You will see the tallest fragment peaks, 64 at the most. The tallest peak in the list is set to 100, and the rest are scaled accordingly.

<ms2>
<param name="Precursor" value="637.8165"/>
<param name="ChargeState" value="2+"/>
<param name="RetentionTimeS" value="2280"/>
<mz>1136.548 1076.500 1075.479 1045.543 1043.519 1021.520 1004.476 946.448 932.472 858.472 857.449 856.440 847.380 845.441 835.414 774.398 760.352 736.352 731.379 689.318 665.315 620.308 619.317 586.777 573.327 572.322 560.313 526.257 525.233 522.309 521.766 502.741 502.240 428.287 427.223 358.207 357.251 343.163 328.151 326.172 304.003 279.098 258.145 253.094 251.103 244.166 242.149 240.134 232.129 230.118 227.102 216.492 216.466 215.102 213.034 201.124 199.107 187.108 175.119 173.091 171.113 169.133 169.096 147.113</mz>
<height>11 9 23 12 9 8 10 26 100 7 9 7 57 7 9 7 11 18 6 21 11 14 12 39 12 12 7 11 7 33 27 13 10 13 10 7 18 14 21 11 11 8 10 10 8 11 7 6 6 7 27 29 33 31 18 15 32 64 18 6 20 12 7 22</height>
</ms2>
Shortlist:
1) DVQPVAYEEPK (high)
Monoisotopic mass: 1273.6190 Da
Intensity explained: 30%
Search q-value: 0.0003
Neutral mass: 1273.618 Da
Explained peaks: y1+ (147.113); y2+ (244.166); y5+ (665.315); y6+ (736.352); y7+ (835.414); y8+ (932.472); b2+ (215.102); b3+ (343.163); y9-H2O++ (521.766); a2+ (187.108); internal PVAYEE (689.318)

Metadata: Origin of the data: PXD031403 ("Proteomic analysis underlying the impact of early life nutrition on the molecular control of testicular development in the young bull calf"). The sample was prepared from Bos taurus. Conditions of this sample: material: testes parenchyma. The sample was digested using trypsin. The fragmentation method was HCD, and the measurements were made on Q Exactive.